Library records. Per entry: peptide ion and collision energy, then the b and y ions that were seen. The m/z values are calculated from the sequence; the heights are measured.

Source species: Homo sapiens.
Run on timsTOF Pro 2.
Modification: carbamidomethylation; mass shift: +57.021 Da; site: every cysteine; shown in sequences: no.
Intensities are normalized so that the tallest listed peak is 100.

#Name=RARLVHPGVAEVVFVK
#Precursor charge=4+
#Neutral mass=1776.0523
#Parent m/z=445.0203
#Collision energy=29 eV
|No.|Product m/z|intensity|Ion|
|:-:|:-:|:-:|:-:|
|1|246.181|27|y2|
|2|298.703|30|b5²⁺|
|3|367.233|68|b6²⁺|
|4|393.250|52|y3|
|5|415.759|31|b7²⁺|
|6|444.270|53|b8²⁺|
|7|445.771|34|y8²⁺|
|8|492.318|28|y4|
|9|493.804|42|b9²⁺|
|10|497.331|25|b4|
|11|522.808|16|y10²⁺|
|12|529.323|26|b10²⁺|
|13|591.386|23|y5|
|14|593.844|100|b11²⁺|
|15|596.399|19|b5|
|16|643.378|23|b12²⁺|
|17|692.912|29|b13²⁺|
|18|720.429|21|y6|
|19|733.458|30|b6|
|20|775.464|21|y14²⁺|
|21|791.466|45|y7|
|22|830.511|11|b7|
|23|890.535|12|y8|
|24|947.556|14|y9|
|25|1285.749|17|b12|
$$$$

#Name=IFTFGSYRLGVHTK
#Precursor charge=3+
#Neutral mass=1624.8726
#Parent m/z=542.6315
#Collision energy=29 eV
|No.|Product m/z|intensity|Ion|
|:-:|:-:|:-:|:-:|
|1|248.160|55|y2|
|2|261.160|24|b2|
|3|385.219|21|y3|
|4|487.283|43|y8²⁺|
|5|530.799|45|y9²⁺|
|6|541.309|34|y5|
|7|543.293|22|b9²⁺|
|8|559.309|37|y10²⁺|
|9|571.803|31|b10²⁺|
|10|621.338|19|b11²⁺|
|11|632.844|63|y11²⁺|
|12|654.393|38|y6|
|13|683.367|100|y12²⁺|
|14|689.867|37|b12²⁺|
|15|756.902|74|y13²⁺|
|16|810.494|30|y7|
|17|973.558|20|y8|
|18|1117.611|17|y10|
|19|1142.599|42|b10|
|20|1264.680|15|y11|
$$$$

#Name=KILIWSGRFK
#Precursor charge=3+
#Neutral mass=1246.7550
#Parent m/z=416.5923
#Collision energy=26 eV
|No.|Product m/z|intensity|Ion|
|:-:|:-:|:-:|:-:|
|1|294.181|30|y2|
|2|355.270|20|b3|
|3|390.711|89|y6²⁺|
|4|447.253|100|y7²⁺|
|5|450.282|56|y3|
|6|468.354|54|b4|
|7|503.795|53|y8²⁺|
|8|507.304|92|y4|
|9|560.337|51|y9²⁺|
|10|594.336|95|y5|
|11|780.415|48|y6|
|12|798.487|40|b7|
|13|893.499|65|y7|
$$$$

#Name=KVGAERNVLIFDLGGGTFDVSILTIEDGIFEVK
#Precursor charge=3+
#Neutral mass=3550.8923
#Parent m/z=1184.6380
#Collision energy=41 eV
|No.|Product m/z|intensity|Ion|
|:-:|:-:|:-:|:-:|
|1|692.398|55|y6|
|2|807.425|40|y7|
|3|936.467|100|y8|
|4|938.010|76|b18²⁺|
|5|995.523|80|b19²⁺|
|6|1045.057|100|b20²⁺|
|7|1049.551|88|y9|
|8|1145.115|53|b22²⁺|
|9|1201.658|55|b23²⁺|
|10|1308.723|100|b25²⁺|
|11|1430.758|61|b27²⁺|
|12|1463.799|21|y13|
|13|1515.811|47|b29²⁺|
|14|1589.345|47|b30²⁺|
$$$$

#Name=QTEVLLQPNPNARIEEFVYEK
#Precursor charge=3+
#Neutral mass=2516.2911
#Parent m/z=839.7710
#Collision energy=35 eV
|No.|Product m/z|intensity|Ion|
|:-:|:-:|:-:|:-:|
|1|230.114|36|b2|
|2|359.156|65|b3|
|3|439.219|75|y3|
|4|458.225|33|b4|
|5|571.309|59|b5|
|6|642.335|40|y10²⁺|
|7|684.393|40|b6|
|8|747.883|30|y12²⁺|
|9|804.904|36|y13²⁺|
|10|812.451|98|b7|
|11|853.431|68|y14²⁺|
|12|909.504|38|b8|
|13|917.460|56|y15²⁺|
|14|974.002|79|y16²⁺|
|15|1023.547|43|b9|
|16|1030.544|65|y17²⁺|
|17|1040.047|46|b18²⁺|
|18|1080.078|42|y18²⁺|
|19|1144.600|100|y19²⁺|
|20|1305.680|27|b12|
|21|1494.759|35|y12|
$$$$

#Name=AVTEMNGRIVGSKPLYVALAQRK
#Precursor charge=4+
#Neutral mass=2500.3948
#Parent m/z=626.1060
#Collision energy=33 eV
|No.|Product m/z|intensity|Ion|
|:-:|:-:|:-:|:-:|
|1|272.160|55|b3|
|2|343.719|53|y6²⁺|
|3|430.208|59|b8²⁺|
|4|431.272|70|y3|
|5|474.785|20|y8²⁺|
|6|502.310|43|y4|
|7|531.327|42|y9²⁺|
|8|532.244|32|b5|
|9|579.853|66|y10²⁺|
|10|615.394|59|y5|
|11|643.901|55|y11²⁺|
|12|686.431|100|y6|
|13|687.417|36|y12²⁺|
|14|785.499|78|y7|
|15|948.562|28|y8|
|16|1051.107|39|y19²⁺|
|17|1061.647|29|y9|
|18|1071.562|31|b10|
|19|1158.699|32|y10|
|20|1215.615|20|b12|
$$$$

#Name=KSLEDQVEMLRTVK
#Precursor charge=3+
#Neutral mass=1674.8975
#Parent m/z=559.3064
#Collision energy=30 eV
|No.|Product m/z|intensity|Ion|
|:-:|:-:|:-:|:-:|
|1|351.177|24|b6²⁺|
|2|374.231|33|y6²⁺|
|3|400.711|49|b7²⁺|
|4|438.752|15|y7²⁺|
|5|458.261|55|b4|
|6|465.232|51|b8²⁺|
|7|503.330|28|y4|
|8|552.316|76|y9²⁺|
|9|573.288|29|b5|
|10|609.829|38|y10²⁺|
|11|616.414|34|y5|
|12|665.345|10|b11²⁺|
|13|674.350|60|y11²⁺|
|14|701.346|100|b6|
|15|715.869|34|b12²⁺|
|16|730.893|43|y12²⁺|
|17|747.455|42|y6|
|18|765.403|42|b13²⁺|
|19|774.409|69|y13²⁺|
|20|800.415|9|b7|
|21|876.497|53|y7|
|22|929.457|31|b8|
|23|975.566|21|y8|
|24|1103.624|22|y9|
|25|1218.651|24|y10|
$$$$

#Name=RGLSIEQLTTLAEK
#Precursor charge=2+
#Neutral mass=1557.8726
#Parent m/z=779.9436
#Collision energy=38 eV
|No.|Product m/z|intensity|Ion|
|:-:|:-:|:-:|:-:|
|1|276.155|65|y2|
|2|347.193|100|y3|
|3|460.277|52|y4|
|4|527.330|55|b5|
|5|561.324|47|y5|
|6|656.373|66|b6|
|7|662.372|25|y6|
|8|784.431|75|b7|
|9|903.515|66|y8|
|10|998.563|42|b9|
|11|1099.611|18|b10|
|12|1212.695|29|b11|
|13|1283.732|30|b12|
|14|1412.774|28|b13|
$$$$